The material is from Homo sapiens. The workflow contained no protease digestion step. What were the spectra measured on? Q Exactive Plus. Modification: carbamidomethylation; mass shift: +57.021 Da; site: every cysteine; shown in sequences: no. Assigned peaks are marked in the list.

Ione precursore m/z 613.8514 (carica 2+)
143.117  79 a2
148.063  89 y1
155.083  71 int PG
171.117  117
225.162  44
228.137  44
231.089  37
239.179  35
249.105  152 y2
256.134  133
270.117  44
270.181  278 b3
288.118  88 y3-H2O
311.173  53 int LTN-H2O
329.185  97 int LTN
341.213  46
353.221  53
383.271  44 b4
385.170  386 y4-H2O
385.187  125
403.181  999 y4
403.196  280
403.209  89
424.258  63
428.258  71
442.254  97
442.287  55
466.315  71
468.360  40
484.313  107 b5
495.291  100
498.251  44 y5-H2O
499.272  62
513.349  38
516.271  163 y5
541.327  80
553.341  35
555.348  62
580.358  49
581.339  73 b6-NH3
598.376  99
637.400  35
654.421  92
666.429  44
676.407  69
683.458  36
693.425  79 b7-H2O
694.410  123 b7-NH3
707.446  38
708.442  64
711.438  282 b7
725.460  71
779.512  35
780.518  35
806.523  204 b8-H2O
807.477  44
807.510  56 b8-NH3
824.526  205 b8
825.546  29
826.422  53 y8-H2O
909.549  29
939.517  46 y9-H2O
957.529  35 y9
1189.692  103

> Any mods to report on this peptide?
None to report.

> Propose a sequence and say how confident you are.
AVVLTNLLPGTE - high